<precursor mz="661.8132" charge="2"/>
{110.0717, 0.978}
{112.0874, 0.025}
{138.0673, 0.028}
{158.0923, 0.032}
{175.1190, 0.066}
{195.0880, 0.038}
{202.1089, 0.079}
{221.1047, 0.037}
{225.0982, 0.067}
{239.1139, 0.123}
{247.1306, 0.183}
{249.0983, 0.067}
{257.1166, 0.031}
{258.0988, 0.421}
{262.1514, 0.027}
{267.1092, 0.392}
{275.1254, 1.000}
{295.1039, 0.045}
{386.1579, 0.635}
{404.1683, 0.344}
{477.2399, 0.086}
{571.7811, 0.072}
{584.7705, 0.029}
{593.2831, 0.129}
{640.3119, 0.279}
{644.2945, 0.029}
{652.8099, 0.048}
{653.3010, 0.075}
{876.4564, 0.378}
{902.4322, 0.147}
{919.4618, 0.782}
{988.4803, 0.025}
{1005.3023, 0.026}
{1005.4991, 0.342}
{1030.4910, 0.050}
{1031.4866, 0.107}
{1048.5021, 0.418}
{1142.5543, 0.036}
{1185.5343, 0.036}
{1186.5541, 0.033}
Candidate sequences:
  HHEPSTR[Deamidated]AGSSR (prob. 60%)
  something else (prob. 40%)
Observed mass: 1321.612 Da
Peak identities:
* 275.1254 = b2
* 110.0717 = imm H
* 919.4618 = y9
* 386.1579 = b3-H2O
* 1048.5021 = y10
* 267.1092 = internal-HE
* 404.1683 = b3
* 247.1306 = a2
* 902.4322 = y9-NH3
* 593.2831 = y11²⁺
* 239.1139 = internal-HE-CO
* 477.2399 = y5
* 653.3010 = precursor-NH3²⁺
* 249.0983 = internal-HE-H2O
* 175.1190 = y1
* 1030.4910 = y10-H2O
* 652.8099 = precursor-H2O²⁺
* 158.0923 = y1-NH3
* 257.1166 = b2-H2O
* 584.7705 = y11-NH3²⁺
* 262.1514 = y2
* 112.0874 = imm R-NH3

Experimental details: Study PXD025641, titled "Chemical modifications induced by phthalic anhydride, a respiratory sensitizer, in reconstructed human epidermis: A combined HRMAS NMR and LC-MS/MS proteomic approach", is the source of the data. organism=Homo sapiens. The proteins had been digested by trypsin. Acquisition instrument: Q Exactive HF.